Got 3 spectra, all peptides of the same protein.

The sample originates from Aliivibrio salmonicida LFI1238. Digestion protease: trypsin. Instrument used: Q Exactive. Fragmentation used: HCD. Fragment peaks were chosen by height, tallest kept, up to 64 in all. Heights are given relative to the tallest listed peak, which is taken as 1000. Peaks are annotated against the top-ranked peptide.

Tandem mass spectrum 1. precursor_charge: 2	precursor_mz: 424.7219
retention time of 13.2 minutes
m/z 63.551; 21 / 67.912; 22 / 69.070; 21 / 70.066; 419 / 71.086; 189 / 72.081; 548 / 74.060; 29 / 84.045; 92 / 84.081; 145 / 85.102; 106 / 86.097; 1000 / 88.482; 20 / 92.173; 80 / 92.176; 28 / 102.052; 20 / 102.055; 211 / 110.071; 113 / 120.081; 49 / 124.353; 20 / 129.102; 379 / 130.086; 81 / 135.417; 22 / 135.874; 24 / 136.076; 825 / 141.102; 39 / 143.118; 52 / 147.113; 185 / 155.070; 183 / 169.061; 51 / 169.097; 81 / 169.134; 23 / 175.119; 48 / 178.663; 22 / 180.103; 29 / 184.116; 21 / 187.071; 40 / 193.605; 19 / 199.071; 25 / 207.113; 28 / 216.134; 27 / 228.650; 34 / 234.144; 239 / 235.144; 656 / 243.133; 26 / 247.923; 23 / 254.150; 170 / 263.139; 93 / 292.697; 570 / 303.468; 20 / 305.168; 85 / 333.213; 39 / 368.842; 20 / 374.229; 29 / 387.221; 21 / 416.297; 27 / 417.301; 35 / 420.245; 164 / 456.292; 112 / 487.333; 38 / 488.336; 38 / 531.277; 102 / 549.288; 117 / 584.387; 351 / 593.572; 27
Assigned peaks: {"y1 +K": 147.113, "y2 +S": 234.144, "y3 +V": 333.213, "y4 +S": 420.245, "y5 +E": 549.288, "b2 +EG": 187.071, "y1-18": 129.102, "y1-17": 130.086, "y2-18": 216.134, "y5-18": 531.277, "b2-18": 169.061, "a1": 102.055, "imm(V)": 72.081, "imm(E-18)": 84.045, "imm(K-17)": 84.081, "imm(L/I)": 86.097}
Best match: EGIESVSK (confidence 0.99)

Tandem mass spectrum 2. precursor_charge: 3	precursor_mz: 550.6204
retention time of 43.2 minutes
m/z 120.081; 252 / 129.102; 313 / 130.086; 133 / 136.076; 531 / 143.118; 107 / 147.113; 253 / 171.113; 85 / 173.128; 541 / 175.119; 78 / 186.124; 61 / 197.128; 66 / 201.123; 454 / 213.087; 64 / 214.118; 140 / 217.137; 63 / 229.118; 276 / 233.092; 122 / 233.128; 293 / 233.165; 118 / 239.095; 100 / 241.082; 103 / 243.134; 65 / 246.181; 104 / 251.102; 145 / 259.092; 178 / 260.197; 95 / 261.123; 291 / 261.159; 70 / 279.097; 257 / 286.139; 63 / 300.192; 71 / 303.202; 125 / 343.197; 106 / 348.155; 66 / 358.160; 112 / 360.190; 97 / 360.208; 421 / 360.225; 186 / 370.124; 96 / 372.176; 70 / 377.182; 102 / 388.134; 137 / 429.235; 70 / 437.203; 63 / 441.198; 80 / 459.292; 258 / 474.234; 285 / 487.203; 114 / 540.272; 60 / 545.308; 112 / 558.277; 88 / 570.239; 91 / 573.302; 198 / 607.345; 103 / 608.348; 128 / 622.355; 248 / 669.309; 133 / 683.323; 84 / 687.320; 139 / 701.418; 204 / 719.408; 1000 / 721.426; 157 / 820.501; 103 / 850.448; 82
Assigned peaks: {"y1 +K": 147.113, "y2 +V": 246.181, "y3 +N": 360.225, "y4 +V": 459.292, "y5 +Y": 622.355, "y6 +P": 719.408, "y6^2": 360.208, "y7 +M": 850.448, "b2 +TV": 201.123, "b3 +V": 300.192, "b4 +E": 429.235, "b5 +E": 558.277, "b6 +E": 687.320, "y1-18": 129.102, "y1-17": 130.086, "y3-17": 343.197, "b5-18": 540.272, "b6-18": 669.309, "a2": 173.128, "internal VN-28": 186.124, "internal VN": 214.118, "internal VE": 229.118, "internal PY-28": 233.128, "internal EE-18": 241.082, "internal EL": 243.134, "internal EE": 259.092, "internal PY": 261.123, "internal VEE": 358.160, "internal PYV": 360.190, "internal EEE-18": 370.124, "internal EEL": 372.176, "internal YVN": 377.182, "internal EEE": 388.134, "internal PYVN": 474.234, "internal VEEE": 487.203, "internal PYVNV": 573.302, "imm(Y)": 136.076}
Best match: TVVEEELMPYVNVK (confidence 0.99)

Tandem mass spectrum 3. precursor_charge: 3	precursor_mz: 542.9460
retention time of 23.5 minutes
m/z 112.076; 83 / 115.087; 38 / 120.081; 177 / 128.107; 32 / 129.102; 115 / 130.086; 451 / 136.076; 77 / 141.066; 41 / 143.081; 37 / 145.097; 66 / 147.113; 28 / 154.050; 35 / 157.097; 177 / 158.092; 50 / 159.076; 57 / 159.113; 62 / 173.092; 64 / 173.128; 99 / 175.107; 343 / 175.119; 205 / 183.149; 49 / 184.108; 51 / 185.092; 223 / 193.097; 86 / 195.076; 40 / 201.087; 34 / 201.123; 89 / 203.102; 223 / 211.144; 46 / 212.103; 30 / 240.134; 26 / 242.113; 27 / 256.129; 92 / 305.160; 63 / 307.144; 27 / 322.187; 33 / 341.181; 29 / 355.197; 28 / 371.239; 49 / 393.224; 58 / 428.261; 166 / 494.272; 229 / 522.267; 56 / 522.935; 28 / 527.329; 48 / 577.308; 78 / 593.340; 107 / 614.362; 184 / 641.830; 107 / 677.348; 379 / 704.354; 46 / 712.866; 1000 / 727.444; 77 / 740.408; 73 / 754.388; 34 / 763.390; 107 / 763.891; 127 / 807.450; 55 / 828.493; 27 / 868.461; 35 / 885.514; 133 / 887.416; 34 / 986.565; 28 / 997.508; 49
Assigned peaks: {"y1 +R": 175.119, "y2 +F": 322.187, "y3 +A": 393.224, "y4 +T": 494.272, "y5 +V": 593.340, "y6 +F": 740.408, "y7 +Q": 868.461, "y8 +E": 997.508, "y9^2 +R": 577.308, "y10^2 +E": 641.830, "y11^2 +A": 677.348, "y12^2 +A": 712.866, "y13^2 +T": 763.390, "b2 +TT": 203.102, "b8": 887.416, "y1-17": 158.092, "y2-17": 305.160, "y12-17^2": 704.354, "y13-18^2": 754.388, "b2-18": 185.092, "b3-18": 256.129, "a2": 175.107, "internal AA-28": 115.087, "internal AA": 143.081, "internal TA-28": 145.097, "internal TA": 173.092, "internal AE": 201.087, "imm(F)": 120.081, "y13^2+i": 763.891}
Best match: TTAAEREQFVTAFR (confidence 0.99)
Likely interfering peptide: VTGTLSVPVGR [z=2] - b2 201.123, y4 428.261, y5 527.329, y6 614.362, y7 727.444, y8 828.493, y9 885.514, y10 986.565

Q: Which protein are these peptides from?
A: Toluene tolerance protein Ttg2 (VSAL_I0508, B6EMB2).

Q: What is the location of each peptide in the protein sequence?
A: TVVEEELMPYVNVK (60-73), TTAAEREQFVTAFR (87-100), EGIESVSK (190-197).

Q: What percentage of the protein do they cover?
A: Covered residues: 36/213 (17%).